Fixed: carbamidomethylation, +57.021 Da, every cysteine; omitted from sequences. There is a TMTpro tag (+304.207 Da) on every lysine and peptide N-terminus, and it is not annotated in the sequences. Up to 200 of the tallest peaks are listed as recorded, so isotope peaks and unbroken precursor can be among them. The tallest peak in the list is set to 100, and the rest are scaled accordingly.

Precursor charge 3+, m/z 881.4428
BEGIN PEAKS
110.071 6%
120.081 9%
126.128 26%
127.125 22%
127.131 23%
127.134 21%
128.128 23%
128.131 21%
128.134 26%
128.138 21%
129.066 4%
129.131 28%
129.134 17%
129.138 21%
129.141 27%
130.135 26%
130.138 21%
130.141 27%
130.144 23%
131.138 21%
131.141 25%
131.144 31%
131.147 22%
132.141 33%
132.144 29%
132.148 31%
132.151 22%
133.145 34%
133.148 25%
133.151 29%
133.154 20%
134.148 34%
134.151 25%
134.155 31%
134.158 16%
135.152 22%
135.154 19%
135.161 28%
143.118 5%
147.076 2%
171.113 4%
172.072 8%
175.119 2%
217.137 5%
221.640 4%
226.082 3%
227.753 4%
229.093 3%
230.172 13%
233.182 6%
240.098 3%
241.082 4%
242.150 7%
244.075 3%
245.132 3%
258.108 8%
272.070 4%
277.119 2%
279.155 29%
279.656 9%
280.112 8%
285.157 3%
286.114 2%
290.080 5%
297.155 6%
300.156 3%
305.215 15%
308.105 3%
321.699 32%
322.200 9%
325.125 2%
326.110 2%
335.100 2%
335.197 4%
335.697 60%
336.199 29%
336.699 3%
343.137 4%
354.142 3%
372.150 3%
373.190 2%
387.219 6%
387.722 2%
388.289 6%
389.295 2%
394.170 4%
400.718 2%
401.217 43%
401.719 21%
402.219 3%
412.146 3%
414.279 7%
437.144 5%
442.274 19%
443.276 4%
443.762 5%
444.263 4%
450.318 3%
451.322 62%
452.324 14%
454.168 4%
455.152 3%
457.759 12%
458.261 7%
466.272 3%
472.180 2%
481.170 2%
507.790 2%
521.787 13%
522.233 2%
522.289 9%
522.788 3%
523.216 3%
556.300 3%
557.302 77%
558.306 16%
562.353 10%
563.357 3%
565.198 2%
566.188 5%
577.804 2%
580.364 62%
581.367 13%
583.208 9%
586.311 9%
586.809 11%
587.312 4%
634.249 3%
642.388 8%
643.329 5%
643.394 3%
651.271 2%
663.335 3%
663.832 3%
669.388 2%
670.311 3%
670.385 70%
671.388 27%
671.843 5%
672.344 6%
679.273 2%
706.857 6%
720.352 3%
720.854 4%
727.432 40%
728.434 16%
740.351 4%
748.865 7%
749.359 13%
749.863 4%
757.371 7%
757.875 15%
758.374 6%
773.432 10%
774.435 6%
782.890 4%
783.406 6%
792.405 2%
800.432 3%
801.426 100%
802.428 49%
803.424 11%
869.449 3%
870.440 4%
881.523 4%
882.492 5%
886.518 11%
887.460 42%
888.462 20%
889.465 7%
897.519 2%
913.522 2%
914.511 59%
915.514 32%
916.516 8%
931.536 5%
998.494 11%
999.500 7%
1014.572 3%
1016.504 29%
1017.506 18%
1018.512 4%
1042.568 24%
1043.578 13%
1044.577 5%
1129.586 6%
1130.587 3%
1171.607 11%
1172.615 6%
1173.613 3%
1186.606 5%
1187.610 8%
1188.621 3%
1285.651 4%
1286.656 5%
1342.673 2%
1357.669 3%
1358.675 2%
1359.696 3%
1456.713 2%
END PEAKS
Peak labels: y1+ (451.32) | y2+ (580.36) | y3+ (727.43) | y4+ (887.46) | y5+ (1016.50) | y6+ (1129.59) | y7+ (1186.61) | y9+ (1357.67) | b1+ (442.27) | b1++ (221.64) | b2+ (557.30) | b2++ (279.16) | b3+ (670.39) | b3++ (335.70) | b4+ (801.43) | b4++ (401.22) | b5+ (914.51) | b5++ (457.76) | b6+ (1042.57) | b6++ (521.79) | b7+ (1171.61) | b7++ (586.31) | b8+ (1285.65) | b8++ (643.33) | b9+ (1342.67) | b9++ (671.84) | b10+ (1456.71) | b11++ (757.37) | y2-H2O+ (562.35) | y4-H2O+ (869.45) | y4-NH3+ (870.44) | y5-H2O+ (998.49) | y6-H2O++ (556.30) | b4-H2O+ (783.41) | b7-NH3++ (577.80) | b9-NH3++ (663.34) | b10-NH3++ (720.35) | b11-NH3++ (748.87) | a1+ (414.28) | a3+ (642.39) | a4+ (773.43) | a5+ (886.52) | a6+ (1014.57) | int(GL-CO) (143.12) | int(GL) (171.11) | int(NG) (172.07) | int(IM-CO) (217.14) | int(GNG) (229.09) | int(QE-H2O) (240.10) | int(IQ) (242.15) | int(IM) (245.13) | int(QE) (258.11) | int(EC-H2O) (272.07) | int(FE) (277.12) | int(CF-CO) (280.11) | int(NGL) (285.16) | int(NGN) (286.11) | int(EC) (290.08) | int(GLE) (300.16) | int(CF) (308.11) | int(NGNG) (343.14) | int(QEN-H2O) (354.14) | int(QEN) (372.15) | int(MIQ) (373.19) | int(ECFE) (566.19) | imm(H) (110.07) | imm(F) (120.08) | cleaved tag (305.22) | reporter (126.13) | reporter (127.13) | reporter (127.13) | reporter (127.13) | reporter (128.13) | reporter (128.13) | reporter (128.13) | reporter (128.14) | reporter (129.13) | reporter (129.13) | reporter (129.14) | reporter (129.14) | reporter (130.14) | reporter (130.14) | reporter (130.14) | reporter (130.14) | reporter (131.14) | reporter (131.14) | reporter (131.14) | reporter (131.15) | reporter (132.14) | reporter (132.14) | reporter (132.15) | reporter (132.15) | reporter (133.15) | reporter (133.15) | reporter (133.15) | reporter (133.15) | reporter (134.15) | reporter (134.15) | reporter (134.16) | reporter (134.16) | reporter (135.15) | reporter (135.15) | reporter (135.16) | b2++ isotope (279.66) | b3++ isotope (336.20) | b3++ 2nd isotope (336.70) | b4++ isotope (401.72) | b4++ 2nd isotope (402.22) | b1+ isotope (443.28) | y1+ isotope (452.32) | b5++ isotope (458.26) | b6++ isotope (522.29) | b6++ 2nd isotope (522.79) | b2+ isotope (558.31) | y2-H2O+ isotope (563.36) | y2+ isotope (581.37) | b7++ isotope (586.81) | b7++ 2nd isotope (587.31) | a3+ isotope (643.39) | b9-NH3++ isotope (663.83) | b3+ isotope (671.39) | b9++ isotope (672.34) | b10-NH3++ isotope (720.85) | y3+ isotope (728.43) | a4+ isotope (774.44) | b4+ isotope (802.43) | y4+ isotope (888.46) | y4+ 2nd isotope (889.47) | b5+ isotope (915.51) | b5+ 2nd isotope (916.52) | y5-H2O+ isotope (999.50) | y5+ isotope (1017.51) | y5+ 2nd isotope (1018.51) | b6+ isotope (1043.58) | b6+ 2nd isotope (1044.58) | y6+ isotope (1130.59) | b7+ isotope (1172.62) | b7+ 2nd isotope (1173.61) | b8+ isotope (1286.66) | y9+ isotope (1358.68)
ID: HDIMIQENGNGLECFEK [very strong]
Formula: C101[13C]14H182N26[15N]4O36S2; Calculated mass: 2641.3126 Da; Backbone bonds with an ion: 16 of 16; Protein: Amidophosphoribosyltransferase (PPAT, Q06203); Neutral mass: 2641.307 Da; Order taken from the database: none

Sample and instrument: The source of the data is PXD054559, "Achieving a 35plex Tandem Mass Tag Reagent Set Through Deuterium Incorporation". Derived from Homo sapiens. Experimental condition: material: cells. Enzyme used for proteolysis: trypsin. The technique used to fragment the peptides was HCD.